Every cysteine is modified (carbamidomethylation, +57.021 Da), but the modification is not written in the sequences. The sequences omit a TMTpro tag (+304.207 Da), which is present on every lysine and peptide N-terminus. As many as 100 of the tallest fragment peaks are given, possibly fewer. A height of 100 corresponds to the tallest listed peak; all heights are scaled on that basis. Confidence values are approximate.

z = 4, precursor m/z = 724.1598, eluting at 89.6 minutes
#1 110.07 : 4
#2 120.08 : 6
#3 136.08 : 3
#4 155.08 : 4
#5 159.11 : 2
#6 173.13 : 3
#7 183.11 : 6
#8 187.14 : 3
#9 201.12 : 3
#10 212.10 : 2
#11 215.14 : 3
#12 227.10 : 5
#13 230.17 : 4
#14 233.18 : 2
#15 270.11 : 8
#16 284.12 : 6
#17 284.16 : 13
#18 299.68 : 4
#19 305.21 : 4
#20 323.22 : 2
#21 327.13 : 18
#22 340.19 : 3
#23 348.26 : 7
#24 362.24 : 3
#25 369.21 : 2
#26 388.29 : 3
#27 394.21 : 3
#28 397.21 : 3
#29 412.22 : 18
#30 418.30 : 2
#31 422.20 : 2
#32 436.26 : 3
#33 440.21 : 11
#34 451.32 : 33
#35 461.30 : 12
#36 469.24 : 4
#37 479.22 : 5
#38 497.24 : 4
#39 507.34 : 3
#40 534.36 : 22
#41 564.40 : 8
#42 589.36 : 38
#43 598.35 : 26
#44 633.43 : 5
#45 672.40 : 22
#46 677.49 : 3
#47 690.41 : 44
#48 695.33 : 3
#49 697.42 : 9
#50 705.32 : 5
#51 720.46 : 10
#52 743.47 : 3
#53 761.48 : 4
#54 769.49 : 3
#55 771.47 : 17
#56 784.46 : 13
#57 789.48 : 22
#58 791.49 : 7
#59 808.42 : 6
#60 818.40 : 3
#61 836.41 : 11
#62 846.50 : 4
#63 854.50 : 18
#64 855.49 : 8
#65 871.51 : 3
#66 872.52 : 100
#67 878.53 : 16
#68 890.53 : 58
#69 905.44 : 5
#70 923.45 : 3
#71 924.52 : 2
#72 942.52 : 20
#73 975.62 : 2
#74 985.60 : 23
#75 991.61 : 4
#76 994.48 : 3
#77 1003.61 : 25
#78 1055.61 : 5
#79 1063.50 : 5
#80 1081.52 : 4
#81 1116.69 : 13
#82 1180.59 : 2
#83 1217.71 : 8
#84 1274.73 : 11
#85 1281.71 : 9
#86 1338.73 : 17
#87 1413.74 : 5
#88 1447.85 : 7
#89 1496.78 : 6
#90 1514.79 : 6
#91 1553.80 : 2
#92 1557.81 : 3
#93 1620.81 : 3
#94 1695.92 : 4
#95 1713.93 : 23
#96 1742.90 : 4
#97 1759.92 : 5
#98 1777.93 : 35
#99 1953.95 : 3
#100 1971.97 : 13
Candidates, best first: {"GVQTVTLIPGDGIGPEISASVM[+15.9949]K": "99%"}
PTMs: oxidation on M22 | Formula: C115[13C]14H219N27[15N]4O40S | Monoisotopic mass: 2892.6127 Da | Explained intensity: 76% | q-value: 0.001 | From protein: Isocitrate dehydrogenase [NAD] subunit alpha, mitochondrial (Idh3a, Q99NA5) | Location: 30-52 | Observed mass: 2892.610 Da
Peak labels: y1 at 451.32; y2 at 598.35; y2++ at 299.68; y3 at 697.42; y4 at 784.46; y5 at 855.49; y6 at 942.52; y7 at 1055.61; y9 at 1281.71; y10 at 1338.73; y15 at 1777.93; b1 at 362.24; b2 at 461.30; b3 at 589.36; b4 at 690.41; b5 at 789.48; b6 at 890.53; b7 at 1003.61; b8 at 1116.69; y2-CH4SO at 534.36; y3-CH4SO at 633.43; y4-CH4SO at 720.46; y5-CH4SO at 791.49; y6-CH4SO at 878.53; y6-H2O at 924.52; y7-CH4SO at 991.61; y9-CH4SO at 1217.71; y10-CH4SO at 1274.73; y15-CH4SO at 1713.93; y15-H2O at 1759.92; b4-H2O at 672.40; b5-H2O at 771.47; b6-H2O at 872.52; b7-H2O at 985.60; a5 at 761.48; a7 at 975.62; PG internal at 155.08; TV-CO internal at 173.13; TV-H2O internal at 183.11; TL-CO internal at 187.14; TV internal at 201.12; TL internal at 215.14; PE internal at 227.10; PGD internal at 270.11; GPE internal at 284.12; PGDG internal at 327.13; PEI internal at 340.19; IGPE internal at 397.21; PGDGI internal at 440.21; PGDGIG internal at 497.24; tag ion at 305.21

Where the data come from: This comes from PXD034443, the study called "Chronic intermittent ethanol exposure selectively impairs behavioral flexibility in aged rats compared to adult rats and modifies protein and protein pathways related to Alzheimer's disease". Source species: Rattus norvegicus. The sample: material: hippocampus; time: aged (70 weeks old at start); tmt mix: ethanol gavage and water gavage rats; fraction: 17. The protease here was trypsin. The instrument was Q Exactive HF.